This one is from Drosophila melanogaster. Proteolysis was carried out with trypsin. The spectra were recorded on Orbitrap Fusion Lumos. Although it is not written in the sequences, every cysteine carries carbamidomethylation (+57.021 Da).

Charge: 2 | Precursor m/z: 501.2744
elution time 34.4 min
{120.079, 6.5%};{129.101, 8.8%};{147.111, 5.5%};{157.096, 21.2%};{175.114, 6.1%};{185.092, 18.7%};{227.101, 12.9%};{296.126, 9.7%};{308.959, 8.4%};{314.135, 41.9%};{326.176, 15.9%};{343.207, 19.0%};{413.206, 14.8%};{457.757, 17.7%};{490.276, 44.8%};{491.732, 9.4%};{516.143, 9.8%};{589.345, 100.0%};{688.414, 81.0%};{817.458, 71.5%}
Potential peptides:
- SPEVVFPAR: 99%
Mods: none
Chemical formula: C46H72N12O13
Mass error: +0.1 ppm
Share of listed intensity explained: 88%
Bond coverage: 6 of 8
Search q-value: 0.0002
Protein's organism: Drosophila melanogaster
Observed mass: 1000.534 Da
Peaks accounted for: immonium F (120.079), a2 (157.096), b2 (185.092), int(PE) (227.101), b3-18 (296.126), b3 (314.135), y3 (343.207), b4 (413.206), y8^2 (457.757), y4 (490.276), y5 (589.345), y6 (688.414), y7 (817.458)